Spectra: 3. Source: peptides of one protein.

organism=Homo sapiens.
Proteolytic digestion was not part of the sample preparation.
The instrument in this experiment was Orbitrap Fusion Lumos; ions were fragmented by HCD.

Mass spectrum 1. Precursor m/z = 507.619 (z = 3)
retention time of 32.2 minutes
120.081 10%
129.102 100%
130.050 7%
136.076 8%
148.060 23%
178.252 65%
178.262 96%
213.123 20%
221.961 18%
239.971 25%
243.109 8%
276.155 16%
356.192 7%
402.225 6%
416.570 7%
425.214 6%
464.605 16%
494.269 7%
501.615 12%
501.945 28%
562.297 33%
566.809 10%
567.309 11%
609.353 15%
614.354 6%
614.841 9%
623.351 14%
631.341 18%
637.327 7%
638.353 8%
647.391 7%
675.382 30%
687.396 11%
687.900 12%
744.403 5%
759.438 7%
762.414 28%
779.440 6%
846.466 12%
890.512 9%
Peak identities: y1 148.060, y2 276.155, y5 631.341, y6 759.438, y7 846.466, y11^3 464.605, b4 562.297, b5 675.382, b6 762.414, b7 890.512, b9^2 566.809, b10^2 623.351, b11^2 687.396, y1-H2O 130.050, y10-H2O^2 609.353, b6-H2O 744.403, b8-NH3^2 494.269, b10-NH3^2 614.841, a5 647.391, precursor-H2O^3 501.615, precursor-NH3^3 501.945, internal NQ 243.109, internal NQL 356.192, immonium Y 136.076, b9^2 M+1 567.309, b11^2 M+1 687.900
Putative peptide: ERLYLSKNQLKE (0.98)

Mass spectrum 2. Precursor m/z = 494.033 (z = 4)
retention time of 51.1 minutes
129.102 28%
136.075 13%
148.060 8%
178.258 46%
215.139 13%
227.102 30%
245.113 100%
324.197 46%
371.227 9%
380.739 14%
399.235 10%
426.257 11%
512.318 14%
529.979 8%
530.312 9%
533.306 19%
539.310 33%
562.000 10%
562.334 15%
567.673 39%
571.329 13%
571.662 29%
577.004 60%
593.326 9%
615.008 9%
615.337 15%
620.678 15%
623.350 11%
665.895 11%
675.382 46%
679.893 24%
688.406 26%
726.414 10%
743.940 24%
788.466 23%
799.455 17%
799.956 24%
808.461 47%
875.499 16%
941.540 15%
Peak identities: y1 148.060, y2 245.113, y5 615.337, y10^2 593.326, y15^3 620.678, b3 399.235, b4 512.318, b5 675.382, b6 788.466, b7 875.499, b10^2 623.350, b11^2 679.893, b12^2 743.940, b13^2 808.461, b13^3 539.310, b14^3 577.004, y2-H2O 227.102, b13-H2O^2 799.455, a2 215.139, internal LKE 371.227, immonium Y 136.075, b13-H2O^2 M+1 799.956
Putative peptide: LERLYLSKNQLKELPE (0.99)

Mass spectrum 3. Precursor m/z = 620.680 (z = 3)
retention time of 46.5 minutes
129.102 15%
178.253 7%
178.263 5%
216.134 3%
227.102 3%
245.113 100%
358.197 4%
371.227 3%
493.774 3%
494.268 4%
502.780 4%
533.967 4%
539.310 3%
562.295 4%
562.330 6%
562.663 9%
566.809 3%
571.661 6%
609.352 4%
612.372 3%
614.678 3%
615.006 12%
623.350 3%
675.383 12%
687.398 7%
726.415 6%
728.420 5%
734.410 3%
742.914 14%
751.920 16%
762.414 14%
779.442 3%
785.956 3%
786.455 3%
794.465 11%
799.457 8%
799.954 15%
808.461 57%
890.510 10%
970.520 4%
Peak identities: y2 245.113, y3 358.197, y6 728.420, y8 970.520, b4 562.295, b5 675.383, b6 762.414, b7 890.510, b8^2 502.780, b9^2 566.809, b10^2 623.350, b11^2 687.398, b12^2 751.920, b13^2 808.461, y2-H2O 227.102, b8-H2O^2 493.774, b8-NH3^2 494.268, b12-H2O^2 742.914, b13-H2O^2 799.457, b13-NH3^2 799.954, precursor-H2O^3 614.678, precursor-NH3^3 615.006, internal SK 216.134, internal LKE 371.227
Putative peptide: ERLYLSKNQLKELPE (0.99)

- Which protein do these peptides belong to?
  Decorin (DCN, P07585).

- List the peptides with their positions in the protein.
  LERLYLSKNQLKELPE (131-146), ERLYLSKNQLKE (132-143), ERLYLSKNQLKELPE (132-146).

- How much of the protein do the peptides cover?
  covered=16; length=359 residues; coverage=4%